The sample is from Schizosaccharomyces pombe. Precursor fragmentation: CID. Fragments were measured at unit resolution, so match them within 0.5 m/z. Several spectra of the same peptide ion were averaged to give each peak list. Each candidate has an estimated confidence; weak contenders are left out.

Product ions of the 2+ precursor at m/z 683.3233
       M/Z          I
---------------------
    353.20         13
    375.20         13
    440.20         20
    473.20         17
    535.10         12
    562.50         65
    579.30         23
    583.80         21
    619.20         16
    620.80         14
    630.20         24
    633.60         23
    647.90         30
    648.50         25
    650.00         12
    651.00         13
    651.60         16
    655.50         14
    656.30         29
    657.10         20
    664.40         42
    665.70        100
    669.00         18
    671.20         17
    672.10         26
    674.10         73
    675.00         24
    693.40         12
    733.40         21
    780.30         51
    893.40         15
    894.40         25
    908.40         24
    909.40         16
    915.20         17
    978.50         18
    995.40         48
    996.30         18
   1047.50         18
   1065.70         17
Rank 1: EAGLSQSNGFEAR (confident, 99%)
PTMs: none
Elemental formula: C56H88N18O22
Calculated mass: 1364.6321 Da
Bonds covered: 6 of 12
Species: Schizosaccharomyces pombe
Order not shown by the fragments: E1-L4, G9-F10, E11-R13
Interpreted peaks: b4-H2O = 353.20 | y3 = 375.20 | b5-H2O = 440.20 | y5 = 579.30 | b7-NH3 = 656.30 | prec-H2O^2 = 674.10 | y6 = 693.40 | y7 = 780.30 | y8 = 908.40 | y8 isotope = 909.40 | y9 = 995.40 | y9 isotope = 996.30